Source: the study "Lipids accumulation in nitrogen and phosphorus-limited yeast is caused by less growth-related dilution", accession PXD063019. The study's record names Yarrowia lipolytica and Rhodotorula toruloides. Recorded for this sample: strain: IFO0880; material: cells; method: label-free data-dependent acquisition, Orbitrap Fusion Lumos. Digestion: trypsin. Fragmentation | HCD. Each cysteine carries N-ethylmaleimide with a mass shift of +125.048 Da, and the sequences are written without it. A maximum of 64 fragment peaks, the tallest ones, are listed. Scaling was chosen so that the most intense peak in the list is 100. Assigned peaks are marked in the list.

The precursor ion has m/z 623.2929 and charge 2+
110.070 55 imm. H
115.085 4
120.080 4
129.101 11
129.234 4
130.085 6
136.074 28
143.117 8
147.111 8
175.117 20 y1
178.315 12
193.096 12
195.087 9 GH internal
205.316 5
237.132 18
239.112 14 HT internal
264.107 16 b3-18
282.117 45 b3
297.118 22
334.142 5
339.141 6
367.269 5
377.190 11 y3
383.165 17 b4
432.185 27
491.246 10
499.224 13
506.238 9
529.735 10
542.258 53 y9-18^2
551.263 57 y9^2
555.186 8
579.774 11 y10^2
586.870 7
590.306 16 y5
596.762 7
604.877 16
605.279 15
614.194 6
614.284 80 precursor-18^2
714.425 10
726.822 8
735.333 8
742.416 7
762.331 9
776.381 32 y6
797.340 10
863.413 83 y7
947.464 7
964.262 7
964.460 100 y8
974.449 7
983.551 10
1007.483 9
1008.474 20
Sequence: SGHTSWNVAMR (prob. 99%)
Molecular formula: C52H80N18O16S
Explained intensity: 61%
Bond coverage: 8 of 10
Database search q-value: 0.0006
Residues the ladder does not order: N7-V8, A9-M10